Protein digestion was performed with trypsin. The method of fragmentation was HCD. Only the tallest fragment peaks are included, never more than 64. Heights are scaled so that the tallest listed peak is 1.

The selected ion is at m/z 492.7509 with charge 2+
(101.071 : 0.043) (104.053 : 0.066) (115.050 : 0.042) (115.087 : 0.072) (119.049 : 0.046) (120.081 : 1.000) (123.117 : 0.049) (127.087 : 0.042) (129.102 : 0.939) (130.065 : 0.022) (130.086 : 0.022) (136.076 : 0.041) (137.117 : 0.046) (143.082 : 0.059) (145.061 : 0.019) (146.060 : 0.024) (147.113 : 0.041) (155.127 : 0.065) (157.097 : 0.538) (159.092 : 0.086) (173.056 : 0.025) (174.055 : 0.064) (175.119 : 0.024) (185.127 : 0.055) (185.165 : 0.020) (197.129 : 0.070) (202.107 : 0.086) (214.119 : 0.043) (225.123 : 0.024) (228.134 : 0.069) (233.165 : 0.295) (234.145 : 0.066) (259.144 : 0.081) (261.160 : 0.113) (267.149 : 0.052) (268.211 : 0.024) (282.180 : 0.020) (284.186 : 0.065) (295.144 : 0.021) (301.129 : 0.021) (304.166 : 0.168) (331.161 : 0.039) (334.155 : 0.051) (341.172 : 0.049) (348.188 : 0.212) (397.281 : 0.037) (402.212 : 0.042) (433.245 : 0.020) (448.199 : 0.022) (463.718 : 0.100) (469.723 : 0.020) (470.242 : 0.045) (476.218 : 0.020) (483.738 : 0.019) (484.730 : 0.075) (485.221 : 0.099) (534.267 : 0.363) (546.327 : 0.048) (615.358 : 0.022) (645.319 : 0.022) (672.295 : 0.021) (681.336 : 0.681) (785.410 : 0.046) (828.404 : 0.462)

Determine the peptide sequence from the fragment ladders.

The precursor's neutral mass is 983.487 Da, given m/z 492.7509 and charge 2+.

y series read C-terminus first; origin at water plus a proton (19.018):
y1 147.113: +128.095 = K
y2 234.145: +87.032 = S
y3 348.188: +114.043 = N
y4 534.267: +186.079 = W
y5 681.336: +147.069 = F
y6 828.404: +147.068 = F
Last y ion to MH+: 156.09 = a gap that may be R, or G + V (this step gives no order)

b ladder (N-terminus first), start = proton (1.007):
b ion 157.097: +156.090 = a gap that may be R, or G + V (this step gives no order)
b ion 304.166: +147.069 = F

Putting the steps together: <gap 156.090>FFWNSK. This is not a full sequence.

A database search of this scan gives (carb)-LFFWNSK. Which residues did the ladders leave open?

156.090: (carb)-L, 156.090 by calculation
Total: 983.487 Da calculated, 983.487 Da from the precursor.

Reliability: confident
Marked peaks: 147.113: y_1 | 234.145: y_2 | 348.188: y_3 | 534.267: y_4 | 681.336: y_5 | 341.172: y_5++ | 828.404: y_6 | 157.097: b_1 | 304.166: b_2 | 130.086: y_1-NH3 | 331.161: y_3-NH3 | 129.102: a_1 | 267.149: FF-CO internal | 295.144: FF internal | 301.129: WN internal | 334.155: FW internal | 448.199: FWN internal | 120.081: imm F | 159.092: imm W